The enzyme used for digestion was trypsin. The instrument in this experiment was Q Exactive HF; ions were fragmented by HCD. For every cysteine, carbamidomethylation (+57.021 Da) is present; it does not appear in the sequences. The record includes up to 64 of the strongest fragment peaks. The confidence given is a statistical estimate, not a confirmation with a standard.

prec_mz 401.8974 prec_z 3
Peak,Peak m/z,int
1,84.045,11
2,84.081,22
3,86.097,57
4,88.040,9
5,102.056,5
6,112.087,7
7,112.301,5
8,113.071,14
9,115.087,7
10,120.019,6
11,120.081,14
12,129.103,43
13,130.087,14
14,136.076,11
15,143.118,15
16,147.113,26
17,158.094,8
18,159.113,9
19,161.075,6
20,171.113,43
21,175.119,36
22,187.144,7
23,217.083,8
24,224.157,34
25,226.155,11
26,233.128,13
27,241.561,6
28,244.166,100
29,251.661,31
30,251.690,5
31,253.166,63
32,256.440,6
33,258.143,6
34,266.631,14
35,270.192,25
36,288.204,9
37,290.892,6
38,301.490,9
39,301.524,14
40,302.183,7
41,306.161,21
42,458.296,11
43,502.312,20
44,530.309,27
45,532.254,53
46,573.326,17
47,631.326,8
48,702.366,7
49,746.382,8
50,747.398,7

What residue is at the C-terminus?
Lysine, written K.

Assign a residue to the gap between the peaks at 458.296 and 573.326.
The two peaks differ by 115.030; this matches aspartate (D), residue mass 115.027.

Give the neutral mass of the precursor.
Neutral mass: 1202.670 Da; formula: (m/z − 1.00728) × 3.

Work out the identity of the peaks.
  147.113 y1
  244.166 y2
  458.296 y4
  573.326 y5
  270.192 b2
  530.309 b4
  746.382 b6
  129.103 y1-H2O
  130.087 y1-NH3
  226.155 y2-H2O
  253.166 b2-NH3
  175.119 b3-H2O 2+
  502.312 a4
  217.083 int. TD
  84.081 Imm-K-NH3
  86.097 Imm-L/I
  88.040 Imm-D
  112.087 Imm-R-NH3
  136.076 Imm-Y

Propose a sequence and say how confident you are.
LRPYTDTLPK - very high, 99%